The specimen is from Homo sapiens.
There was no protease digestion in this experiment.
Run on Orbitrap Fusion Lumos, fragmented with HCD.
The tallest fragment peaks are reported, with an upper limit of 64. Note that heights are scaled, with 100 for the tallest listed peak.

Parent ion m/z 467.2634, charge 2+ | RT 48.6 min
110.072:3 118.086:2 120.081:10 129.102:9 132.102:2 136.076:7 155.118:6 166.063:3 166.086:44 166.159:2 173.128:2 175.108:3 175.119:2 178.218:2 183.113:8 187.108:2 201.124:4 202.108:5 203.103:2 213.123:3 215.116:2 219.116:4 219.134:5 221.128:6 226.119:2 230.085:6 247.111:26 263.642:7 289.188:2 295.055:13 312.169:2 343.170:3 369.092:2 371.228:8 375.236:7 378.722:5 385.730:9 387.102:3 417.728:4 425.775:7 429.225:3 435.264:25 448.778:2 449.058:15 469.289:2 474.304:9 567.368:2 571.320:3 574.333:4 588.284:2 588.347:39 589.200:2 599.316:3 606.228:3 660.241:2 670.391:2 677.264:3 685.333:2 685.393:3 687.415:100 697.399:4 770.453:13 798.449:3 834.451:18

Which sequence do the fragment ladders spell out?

From precursor m/z 467.2634 and charge 2+, the neutral mass comes to 932.512 Da.

y ladder as read from the C-terminus, with water plus a proton (19.018) as the base:
y1 132.102: +113.084 = L/I
y2 219.134: +87.032 = S
y3 375.236: +156.102 = R
y4 474.304: +99.068 = V
y5 588.347: +114.043 = N
y6 687.415: +99.068 = V
y7 834.451: +147.036 = M(+15.99)
Gap from the last y ion to MH+: 99.07 = V

Assigned peptide VM(ox)VNVRSI, theoretical mass 932.511 Da. The steps do not tell L from I, so the letters chosen there are not shown by the ladders.

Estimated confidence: 99%
Fragment ions: 132.102 -> y1; 219.134 -> y2; 375.236 -> y3; 474.304 -> y4; 588.347 -> y5; 687.415 -> y6; 834.451 -> y7; 417.728 -> y7(2+); 247.111 -> b2; 201.124 -> y2-H2O; 571.320 -> y5-NH3; 670.391 -> y6-NH3; 770.453 -> y7-CH4SO; 385.730 -> y7-CH4SO(2+); 183.113 -> b2-CH4SO; 219.116 -> a2; 435.264 -> precursor-CH4SO(2+); 469.289 -> int(VNVR)